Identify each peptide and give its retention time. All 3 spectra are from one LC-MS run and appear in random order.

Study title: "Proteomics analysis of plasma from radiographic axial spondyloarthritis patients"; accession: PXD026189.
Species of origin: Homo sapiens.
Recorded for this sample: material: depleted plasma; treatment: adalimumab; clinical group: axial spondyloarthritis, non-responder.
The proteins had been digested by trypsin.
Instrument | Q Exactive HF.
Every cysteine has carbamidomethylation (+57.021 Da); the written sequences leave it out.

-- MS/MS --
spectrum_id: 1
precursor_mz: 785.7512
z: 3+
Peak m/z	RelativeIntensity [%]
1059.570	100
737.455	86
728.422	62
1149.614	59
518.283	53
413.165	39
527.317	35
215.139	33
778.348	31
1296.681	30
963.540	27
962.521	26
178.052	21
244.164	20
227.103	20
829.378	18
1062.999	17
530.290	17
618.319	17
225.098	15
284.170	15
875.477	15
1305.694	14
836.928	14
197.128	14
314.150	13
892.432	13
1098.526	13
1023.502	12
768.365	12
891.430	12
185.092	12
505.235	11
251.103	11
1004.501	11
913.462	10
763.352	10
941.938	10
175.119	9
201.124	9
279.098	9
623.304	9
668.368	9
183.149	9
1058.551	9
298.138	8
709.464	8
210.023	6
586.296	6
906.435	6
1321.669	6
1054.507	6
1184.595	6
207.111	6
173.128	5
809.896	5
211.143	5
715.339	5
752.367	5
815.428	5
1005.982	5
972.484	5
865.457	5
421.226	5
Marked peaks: 183.149: internal LP-CO, 185.092: internal PS, 211.143: internal LP, 227.103: internal PE, 284.170: y2, 298.138: b3-NH3, 413.165: internal PEAN(deam), 421.226: y3, 518.283: y4, 527.317: b5, 530.290: y9^2, 623.304: internal PLPEAN(deam), 709.464: a7, 728.422: y6, 737.455: b7, 752.367: y13-H2O^2, 809.896: y14^2, 875.477: y7, 962.521: y8, 963.540: b9, 1059.570: y9, 1149.614: b11, 1296.681: b12, 1321.669: y11
Proposed sequence: KGEVLPLPEAN(deam)FPSFPLPHHK
Confidence in the match: near certain
Other candidates: none
Retention time: 68.8 min

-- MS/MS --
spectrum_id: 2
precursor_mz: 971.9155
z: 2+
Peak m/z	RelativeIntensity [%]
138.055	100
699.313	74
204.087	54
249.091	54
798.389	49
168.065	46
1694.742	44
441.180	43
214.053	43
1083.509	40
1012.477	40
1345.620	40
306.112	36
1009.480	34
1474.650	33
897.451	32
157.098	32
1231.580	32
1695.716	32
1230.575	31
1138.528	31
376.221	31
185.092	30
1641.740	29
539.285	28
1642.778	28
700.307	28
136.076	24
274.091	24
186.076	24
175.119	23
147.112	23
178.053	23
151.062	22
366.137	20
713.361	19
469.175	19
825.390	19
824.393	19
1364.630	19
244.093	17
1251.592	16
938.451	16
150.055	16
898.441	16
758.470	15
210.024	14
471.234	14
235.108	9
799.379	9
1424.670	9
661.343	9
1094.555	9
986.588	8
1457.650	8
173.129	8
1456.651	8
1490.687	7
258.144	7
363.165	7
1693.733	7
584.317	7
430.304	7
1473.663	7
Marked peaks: 136.076: imm Y, 147.112: y1, 185.092: b2-CH4SO, 249.091: b2, 258.144: y2-NH3, 306.112: b3, 376.221: y3, 441.180: a4, 469.175: b4, 539.285: y4, 699.313: y5, 798.389: y6, 897.451: y7, 1012.477: y8, 1083.509: y9, 1230.575: y10, 1231.580: y10 isotope, 1345.620: y11, 1456.651: y12-H2O, 1457.650: y12-H2O isotope, 1474.650: y12, 1694.742: y14
Proposed sequence: TM(ox)GYQ(deam)DFADVVCYTQK
Confidence in the match: near certain
Other candidates: none
Retention time: 71.8 min

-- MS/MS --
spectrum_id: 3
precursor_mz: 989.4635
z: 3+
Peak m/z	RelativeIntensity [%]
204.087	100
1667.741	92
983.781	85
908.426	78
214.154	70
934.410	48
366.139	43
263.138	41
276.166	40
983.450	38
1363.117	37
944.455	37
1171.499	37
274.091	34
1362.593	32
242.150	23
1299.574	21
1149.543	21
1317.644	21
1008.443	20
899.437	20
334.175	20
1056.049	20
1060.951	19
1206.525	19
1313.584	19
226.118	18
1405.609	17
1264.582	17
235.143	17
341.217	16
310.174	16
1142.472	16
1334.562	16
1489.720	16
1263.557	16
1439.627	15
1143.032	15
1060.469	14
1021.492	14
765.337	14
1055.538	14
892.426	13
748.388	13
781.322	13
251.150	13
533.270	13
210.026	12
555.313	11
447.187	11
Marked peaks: 214.154: a2, 242.150: b2, 276.166: y2, 341.217: b3, 533.270: y4, 555.313: b5, 748.388: y6, 908.426: y7, 983.450: precursor-H2O^3, 983.781: precursor-NH3^3, 1021.492: y8, 1060.951: y16^2, 1142.472: y17^2, 1206.525: y18^2, 1313.584: y20^2, 1363.117: y21^2, 1439.627: y11
Proposed sequence: QIVVDKYYQENFCEQ(deam)ICSKQETR
Confidence in the match: very likely
Other candidates: none
Retention time: 51.2 min